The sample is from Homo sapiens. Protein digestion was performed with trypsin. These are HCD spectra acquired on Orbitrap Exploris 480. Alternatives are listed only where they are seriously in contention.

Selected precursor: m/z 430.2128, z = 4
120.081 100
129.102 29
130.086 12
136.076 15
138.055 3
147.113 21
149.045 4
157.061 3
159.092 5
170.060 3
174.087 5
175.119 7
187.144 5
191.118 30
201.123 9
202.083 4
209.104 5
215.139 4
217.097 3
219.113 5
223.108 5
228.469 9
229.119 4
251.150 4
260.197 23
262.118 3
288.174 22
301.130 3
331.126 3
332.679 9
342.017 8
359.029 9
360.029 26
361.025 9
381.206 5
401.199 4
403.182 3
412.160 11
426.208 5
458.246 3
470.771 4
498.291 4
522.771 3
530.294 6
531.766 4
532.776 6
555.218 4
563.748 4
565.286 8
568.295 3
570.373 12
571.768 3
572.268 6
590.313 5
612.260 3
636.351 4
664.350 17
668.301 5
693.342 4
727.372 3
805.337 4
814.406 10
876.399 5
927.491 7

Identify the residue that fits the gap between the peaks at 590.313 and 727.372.
Difference 137.059, in line with histidine (H) (residue mass 137.059).

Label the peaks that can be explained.
* 120.081 = F immonium
* 191.118 = a2
* 129.102 = y1-H2O
* 260.197 = y2
* 147.113 = y1
* 136.076 = Y immonium
* 130.086 = y1-NH3
* 814.406 = y7
* 201.123 = int(LS)
* 927.491 = y8
* 532.776 = y9 2+
* 590.313 = y5
* 219.113 = b2
* 209.104 = int(AH)
* 174.087 = int(NS-CO)
* 202.083 = int(NS)
* 693.342 = y12 2+
* 229.119 = int(DI)
* 251.150 = int(HL)
* 727.372 = y6
* 262.118 = int(FN)
* 568.295 = y10 2+
* 331.126 = int(SQD)

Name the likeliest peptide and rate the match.
AFNSYAHLSHSQDIK, 0.99

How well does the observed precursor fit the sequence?
The computed m/z is 430.2128; the error is therefore +0.1 ppm.